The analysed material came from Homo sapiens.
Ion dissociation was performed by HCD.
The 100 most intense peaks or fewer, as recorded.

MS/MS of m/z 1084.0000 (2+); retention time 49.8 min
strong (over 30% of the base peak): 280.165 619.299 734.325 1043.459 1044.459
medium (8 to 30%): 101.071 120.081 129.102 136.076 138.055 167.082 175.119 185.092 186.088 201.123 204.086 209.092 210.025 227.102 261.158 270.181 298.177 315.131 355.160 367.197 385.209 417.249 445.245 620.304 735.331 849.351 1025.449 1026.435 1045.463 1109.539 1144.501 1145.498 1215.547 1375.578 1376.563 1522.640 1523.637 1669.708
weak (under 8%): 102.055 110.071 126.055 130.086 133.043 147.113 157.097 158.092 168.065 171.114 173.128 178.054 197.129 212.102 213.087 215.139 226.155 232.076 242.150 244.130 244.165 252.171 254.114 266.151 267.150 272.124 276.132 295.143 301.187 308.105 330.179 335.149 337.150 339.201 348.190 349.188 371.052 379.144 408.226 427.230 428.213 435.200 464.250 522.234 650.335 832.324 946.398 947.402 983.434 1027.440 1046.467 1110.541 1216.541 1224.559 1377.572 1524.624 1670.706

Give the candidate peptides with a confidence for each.
LSPSIFFC[+57.0215]ATPPDDGNLC[+57.0215]R - 99%

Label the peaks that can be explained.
[(175.119, "y_1+"), (335.149, "y_2+"), (619.299, "y_5+"), (734.325, "y_6+"), (849.351, "y_7+"), (946.398, "y_8+"), (1043.459, "y_9+"), (522.234, "y_9++"), (1144.501, "y_10+"), (1215.547, "y_11+"), (1375.578, "y_12+"), (1522.640, "y_13+"), (1669.708, "y_14+"), (201.123, "b_2+"), (298.177, "b_3+"), (385.209, "b_4+"), (158.092, "y_1-NH3+"), (832.324, "y_7-NH3+"), (1025.449, "y_9-H2O+"), (1026.435, "y_9-NH3+"), (280.165, "b_3-H2O+"), (367.197, "b_4-H2O+"), (173.128, "a_2+"), (270.181, "a_3+"), (157.097, "int. SP-CO"), (167.082, "int. SP-H2O"), (185.092, "int. SP"), (213.087, "int. PD"), (232.076, "int. C[+57.0215]A"), (254.114, "int. SPS-H2O"), (261.158, "int. IF"), (267.150, "int. FF-CO"), (272.124, "int. SPS"), (295.143, "int. FF"), (308.105, "int. FC[+57.0215]"), (330.179, "int. SIF-H2O"), (348.190, "int. SIF"), (379.144, "int. FC[+57.0215]A"), (408.226, "int. IFF"), (445.245, "int. PSIF"), (120.081, "imm F"), (133.043, "imm C(cam)"), (620.304, "y_5+ isotope"), (735.331, "y_6+ isotope"), (947.402, "y_8+ isotope"), (1027.440, "y_9-NH3+ isotope"), (1044.459, "y_9+ isotope"), (1045.463, "y_9+ 2nd isotope"), (1046.467, "y_9+ 3rd isotope"), (1145.498, "y_10+ isotope"), (1216.541, "y_11+ isotope"), (1523.637, "y_13+ isotope"), (1670.706, "y_14+ isotope")]

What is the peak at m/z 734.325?
The signal at m/z 734.325 is annotated y_6+: the last 6 residues (DGNLCR), charge 1+.

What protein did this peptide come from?
Sorbitol dehydrogenase (SORD, Q00796), residues 113 to 131.